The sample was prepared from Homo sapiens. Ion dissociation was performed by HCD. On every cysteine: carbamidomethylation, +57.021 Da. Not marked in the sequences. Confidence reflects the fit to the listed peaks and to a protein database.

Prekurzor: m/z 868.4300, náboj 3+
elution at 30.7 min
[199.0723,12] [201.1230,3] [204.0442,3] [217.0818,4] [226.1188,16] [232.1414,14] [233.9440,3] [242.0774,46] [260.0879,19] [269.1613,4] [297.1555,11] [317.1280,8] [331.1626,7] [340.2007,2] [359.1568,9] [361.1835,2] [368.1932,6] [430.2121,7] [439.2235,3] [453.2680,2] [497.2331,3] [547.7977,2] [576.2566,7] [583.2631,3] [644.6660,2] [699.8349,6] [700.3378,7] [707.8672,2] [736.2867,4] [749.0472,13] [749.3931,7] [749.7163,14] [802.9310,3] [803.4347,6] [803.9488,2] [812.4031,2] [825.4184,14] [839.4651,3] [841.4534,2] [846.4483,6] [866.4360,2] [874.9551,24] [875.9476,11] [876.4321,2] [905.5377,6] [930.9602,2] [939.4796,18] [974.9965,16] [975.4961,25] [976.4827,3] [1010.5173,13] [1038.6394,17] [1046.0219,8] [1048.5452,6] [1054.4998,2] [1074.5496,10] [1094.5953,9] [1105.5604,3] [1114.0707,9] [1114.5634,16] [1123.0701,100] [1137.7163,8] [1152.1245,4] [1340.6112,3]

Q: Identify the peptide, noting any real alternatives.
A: [Carbamyl]-SEVPGAAAEGSGGSGVGIGDRFKIEGR
Posterior probability: 99%
Alternatives: -

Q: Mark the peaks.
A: int PGA = 226.1188, y2 = 232.1414, b2-H2O = 242.0774, b2 = 260.0879, int PGAA = 297.1555, a3 = 331.1626, b3 = 359.1568, y3 = 361.1835, int PGAAA = 368.1932, y7^2 = 453.2680, int PGAAAE = 497.2331, y24^3 = 749.0472, y16^2 = 802.9310, y16^2 M+1 = 803.4347, y17^2 = 846.4483, y18-NH3^2 = 866.4360, y18^2 = 874.9551, y7 = 905.5377, y19-NH3^2 = 930.9602, y19^2 = 939.4796, y20^2 = 974.9965, y20^2 M+1 = 975.4961, y21^2 = 1010.5173, y23^2 = 1074.5496, y24-H2O^2 = 1114.0707, y24-NH3^2 = 1114.5634, y24^2 = 1123.0701